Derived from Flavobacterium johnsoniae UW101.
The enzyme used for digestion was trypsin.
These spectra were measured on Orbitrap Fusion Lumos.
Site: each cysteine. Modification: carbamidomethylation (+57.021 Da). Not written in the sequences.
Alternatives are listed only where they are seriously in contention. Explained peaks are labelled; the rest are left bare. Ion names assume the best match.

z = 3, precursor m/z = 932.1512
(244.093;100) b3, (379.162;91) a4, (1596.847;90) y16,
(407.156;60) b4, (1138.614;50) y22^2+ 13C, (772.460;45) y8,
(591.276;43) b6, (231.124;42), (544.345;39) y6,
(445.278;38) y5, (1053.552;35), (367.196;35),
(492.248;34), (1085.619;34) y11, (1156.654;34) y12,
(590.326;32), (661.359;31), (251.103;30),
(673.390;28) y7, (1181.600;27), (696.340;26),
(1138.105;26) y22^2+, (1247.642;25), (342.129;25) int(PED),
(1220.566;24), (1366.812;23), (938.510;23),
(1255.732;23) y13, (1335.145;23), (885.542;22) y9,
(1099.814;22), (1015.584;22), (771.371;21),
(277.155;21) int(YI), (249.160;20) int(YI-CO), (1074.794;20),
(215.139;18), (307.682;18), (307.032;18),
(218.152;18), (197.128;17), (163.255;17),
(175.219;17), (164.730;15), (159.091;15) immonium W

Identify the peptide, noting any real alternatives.
GADYIAVWGKHPEDVAAEIVEVGGAIK [99%]

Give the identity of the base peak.
m/z: 244.093 | Ion: b3 | Description: the first 3 residues (GAD), charge 1+